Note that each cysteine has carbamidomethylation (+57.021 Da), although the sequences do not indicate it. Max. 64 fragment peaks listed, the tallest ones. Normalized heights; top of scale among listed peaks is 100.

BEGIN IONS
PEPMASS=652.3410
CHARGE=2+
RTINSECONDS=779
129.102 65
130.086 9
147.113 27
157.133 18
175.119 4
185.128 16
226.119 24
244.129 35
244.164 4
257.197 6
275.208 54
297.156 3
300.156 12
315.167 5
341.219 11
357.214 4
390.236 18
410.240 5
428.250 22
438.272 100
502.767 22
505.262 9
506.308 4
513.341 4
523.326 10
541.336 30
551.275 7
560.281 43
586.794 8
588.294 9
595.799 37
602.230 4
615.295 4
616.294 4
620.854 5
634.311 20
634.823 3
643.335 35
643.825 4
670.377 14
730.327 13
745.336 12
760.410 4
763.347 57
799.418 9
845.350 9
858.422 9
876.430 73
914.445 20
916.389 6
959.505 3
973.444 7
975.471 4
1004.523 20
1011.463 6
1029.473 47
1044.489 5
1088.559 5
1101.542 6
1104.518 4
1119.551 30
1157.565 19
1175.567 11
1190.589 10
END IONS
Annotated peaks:
  129.10 y1-H2O
  130.09 y1-NH3
  147.11 y1
  157.13 a2
  185.13 b2
  244.13 int DK
  257.20 y2-H2O
  275.21 y2
  300.16 b3
  315.17 int ADK
  357.21 int DKI
  390.24 y3
  410.24 b4-H2O
  428.25 b4
  502.77 y8^2
  505.26 y4
  513.34 a5
  523.33 b5-H2O
  541.34 b5
  551.28 y9-H2O^2
  560.28 y9^2
  586.79 y10-H2O^2
  595.80 y10^2
  616.29 y5-H2O
  643.34 precursor-H2O^2
  643.83 precursor-NH3^2
  670.38 b6
  745.34 y6-H2O
  763.35 y6
  799.42 b7
  858.42 y7-H2O
  876.43 y7
  914.45 b8
  1004.52 y8
  1011.46 b9-H2O
  1029.47 b9
  1101.54 y9-H2O
  1119.55 y9
  1157.57 b10
  1190.59 y10
First choice: LADKIEEDDKK
Confidence in the match: very strong
Runners-up: none
Modifications: none
Molecular formula: C55H94N14O22
Monoisotopic mass: 1302.6667 Da
Precursor error: +0.6 ppm
Cleavages seen: 10 of 10
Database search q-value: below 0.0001

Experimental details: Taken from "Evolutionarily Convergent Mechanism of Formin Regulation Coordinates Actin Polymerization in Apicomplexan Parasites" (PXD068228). The biological material was derived from Toxoplasma gondii ME49. Experimental condition: strain: ME49; extract: in-gel tryptic digest. For digestion, trypsin was used. The mass spectrometer used for acquisition was Orbitrap Eclipse.